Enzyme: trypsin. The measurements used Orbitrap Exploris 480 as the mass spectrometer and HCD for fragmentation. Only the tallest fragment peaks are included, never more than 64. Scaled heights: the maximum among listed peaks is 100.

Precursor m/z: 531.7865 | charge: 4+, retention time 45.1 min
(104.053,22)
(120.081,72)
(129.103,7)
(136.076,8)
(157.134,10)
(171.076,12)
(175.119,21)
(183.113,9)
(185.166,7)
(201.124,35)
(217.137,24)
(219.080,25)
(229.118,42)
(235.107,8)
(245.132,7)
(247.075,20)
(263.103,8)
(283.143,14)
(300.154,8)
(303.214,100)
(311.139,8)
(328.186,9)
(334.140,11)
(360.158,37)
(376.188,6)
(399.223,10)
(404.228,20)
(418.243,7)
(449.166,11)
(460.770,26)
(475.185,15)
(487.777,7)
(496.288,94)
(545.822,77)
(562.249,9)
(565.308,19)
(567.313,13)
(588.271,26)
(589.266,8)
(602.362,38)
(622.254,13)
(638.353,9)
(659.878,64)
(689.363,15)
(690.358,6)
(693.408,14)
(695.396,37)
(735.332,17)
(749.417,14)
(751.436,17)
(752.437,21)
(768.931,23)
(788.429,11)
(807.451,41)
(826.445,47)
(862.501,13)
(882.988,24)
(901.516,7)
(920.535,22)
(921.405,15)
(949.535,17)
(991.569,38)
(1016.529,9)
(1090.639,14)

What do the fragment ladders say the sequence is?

A precursor at m/z 531.7865 with charge 4+ means a neutral mass of 2123.117 Da.

Here is the y series, read from the C-terminus and starting from water plus a proton (19.018):
y1 175.119: +156.101 = R
y2 303.214: +128.095 = K
y3 418.243: +115.029 = D
y4 565.308: +147.065 = F
y5 693.408: +128.100 = K
y6 807.451: +114.043 = N
y7 920.535: +113.084 = L/I
y8 991.569: +71.034 = A
y9 1090.639: +99.070 = V
Step from the final y ion to the whole peptide (MH+): 1033.49 = a gap that this step does not resolve

b ions read from the N-terminal end; the starting point is a proton (1.007):
b2 229.118: +228.111 = a gap consistent with D + L/I, or E + V, or M + P
b3 360.158: +131.040 = M
b5 588.271: +228.113 = a gap consistent with D + L/I, or E + V, or M + P
b6 735.332: +147.061 = F
b? 921.405: +186.073 = a gap consistent with W, or A + D, or E + G

Between the cleavages of b 921.405 and y 1090.639, by the precursor mass: 113.09 = L/I

So far the sequence reads (228.111 Da)M(228.113 Da)F(186.073 Da)LVALNKFDKR, with masses in place of the unread parts. Leu and Ile weigh the same, so both are written L.

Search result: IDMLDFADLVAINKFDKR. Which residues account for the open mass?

Gap 228.111 -> ID (228.111)
Gap 228.113 -> LD (228.111)
Gap 186.073 -> AD (186.064)
The whole peptide comes to 2123.109 Da, against 2123.117 measured.

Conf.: confident, 99%
Marked peaks:
303.214,y2
496.288,y8²⁺
545.822,y9²⁺
120.081,imm. F
659.878,y11²⁺
826.445,y14²⁺
229.118,b2
807.451,y6
991.569,y8
602.362,y10²⁺
695.396,y12²⁺
360.158,b3
201.124,a2
588.271,b5
460.770,y7²⁺
219.080,internal DM-CO
217.137,internal ML-CO
882.988,y15²⁺
768.931,y13²⁺
104.053,imm. M
920.535,y7
175.119,y1
247.075,internal DM
404.228,y6²⁺
565.308,y4
735.332,b6
475.185,internal DMLD
921.405,b8
693.408,y5
1090.639,y9
334.140,internal DFA
449.166,internal DFAD
399.223,internal ADLV
328.186,internal DLV
235.107,internal DF-CO
263.103,internal DF
300.154,internal ADL
245.132,internal ML
487.777,y8-NH3²⁺
418.243,y3
376.188,internal LDF